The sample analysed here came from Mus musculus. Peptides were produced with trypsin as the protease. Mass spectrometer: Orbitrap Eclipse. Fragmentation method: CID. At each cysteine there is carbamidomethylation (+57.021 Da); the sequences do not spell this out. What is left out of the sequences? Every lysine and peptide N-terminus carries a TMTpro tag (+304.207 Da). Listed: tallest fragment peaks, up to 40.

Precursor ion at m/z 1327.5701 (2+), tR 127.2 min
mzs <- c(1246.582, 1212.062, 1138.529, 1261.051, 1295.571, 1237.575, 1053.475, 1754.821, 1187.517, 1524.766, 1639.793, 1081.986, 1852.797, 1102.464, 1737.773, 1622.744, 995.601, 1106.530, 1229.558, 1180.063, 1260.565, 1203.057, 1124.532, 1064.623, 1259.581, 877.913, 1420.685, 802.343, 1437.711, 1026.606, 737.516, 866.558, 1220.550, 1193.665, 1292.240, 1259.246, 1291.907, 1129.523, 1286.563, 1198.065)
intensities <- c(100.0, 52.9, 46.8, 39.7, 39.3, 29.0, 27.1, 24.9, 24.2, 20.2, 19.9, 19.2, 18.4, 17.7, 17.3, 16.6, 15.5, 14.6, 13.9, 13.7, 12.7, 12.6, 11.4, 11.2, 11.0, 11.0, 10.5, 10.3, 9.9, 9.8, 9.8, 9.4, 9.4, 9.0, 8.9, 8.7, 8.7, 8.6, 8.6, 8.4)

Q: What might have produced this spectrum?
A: KEES(ph)EESDDDM(ox)GFGLFD
Estimated confidence: 0.98

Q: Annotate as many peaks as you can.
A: b16-98^2 1212.06, b15-98^2 1138.53, b16^2 1261.05, p-64^2 1295.57, b13-98^2 1053.48, b10-98 1754.82, b15^2 1187.52, b8-98 1524.77, b9-98 1639.79, b14-98^2 1081.99, b10 1852.80, b13^2 1102.46, b9 1737.77, b8 1622.74, b3 995.60, b4-98 1064.62, b10-98^2 877.91, b6 1420.69, y7 802.34, b1 737.52, b2 866.56, b5-98 1193.67

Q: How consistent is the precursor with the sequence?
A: theoretical_mz=1327.5711; error=-0.7 ppm.